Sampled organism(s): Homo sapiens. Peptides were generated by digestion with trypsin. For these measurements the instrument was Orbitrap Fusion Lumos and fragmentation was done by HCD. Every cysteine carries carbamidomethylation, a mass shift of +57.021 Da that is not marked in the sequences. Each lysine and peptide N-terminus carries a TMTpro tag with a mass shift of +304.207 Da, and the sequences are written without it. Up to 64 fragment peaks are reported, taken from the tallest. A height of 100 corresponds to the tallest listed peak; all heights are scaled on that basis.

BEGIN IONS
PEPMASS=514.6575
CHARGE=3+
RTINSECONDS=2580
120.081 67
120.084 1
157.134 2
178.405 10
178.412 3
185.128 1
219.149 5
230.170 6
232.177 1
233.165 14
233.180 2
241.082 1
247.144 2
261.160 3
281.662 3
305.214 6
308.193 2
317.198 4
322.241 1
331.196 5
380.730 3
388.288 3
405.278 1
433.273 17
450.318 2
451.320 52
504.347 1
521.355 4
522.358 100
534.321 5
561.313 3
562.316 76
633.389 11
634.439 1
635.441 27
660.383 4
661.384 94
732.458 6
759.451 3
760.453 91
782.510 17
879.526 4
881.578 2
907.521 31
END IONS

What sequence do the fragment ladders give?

The neutral mass calculated from the precursor m/z 514.6575 and charge 3+ is 1540.951 Da.

y ladder from the C-terminus, baseline water + proton = 19.018:
y1 451.320: +432.302 = K(+304.21)
y2 522.358: +71.038 = A
y3 635.441: +113.083 = L/I
y4 782.510: +147.069 = F
y5 881.578: +99.068 = V
Step from the last y ion to MH+: 660.38 = a stretch that the mass alone does not identify

b ladder (N-terminus first), start = proton (1.007):
b1 433.273: +432.266 = Q with the terminal +304.21
b2 562.316: +129.043 = E
b3 661.384: +99.068 = V
b4 760.453: +99.069 = V
b5 907.521: +147.068 = F
Beyond the last b ion, up to the whole peptide (MH+, less water): 616.43 = a stretch that the mass alone does not identify

The match is the peptide QEVVFLAK. Its calculated mass is 1540.947 Da. The ladders do not distinguish L from I.

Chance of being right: 0.99
Peak assignments: 120.08 -> immonium F, 157.13 -> int. LA-CO, 185.13 -> int. LA, 219.15 -> int. VF-CO, 233.17 -> int. FL-CO, 247.14 -> int. VF, 261.16 -> int. FL, 305.21 -> cleaved tag, 405.28 -> a1, 433.27 -> b1, 451.32 -> y1, 504.35 -> y2-H2O, 522.36 -> y2, 534.32 -> a2, 562.32 -> b2, 633.39 -> a3, 635.44 -> y3, 661.38 -> b3, 732.46 -> a4, 760.45 -> b4, 782.51 -> y4, 879.53 -> a5, 881.58 -> y5, 907.52 -> b5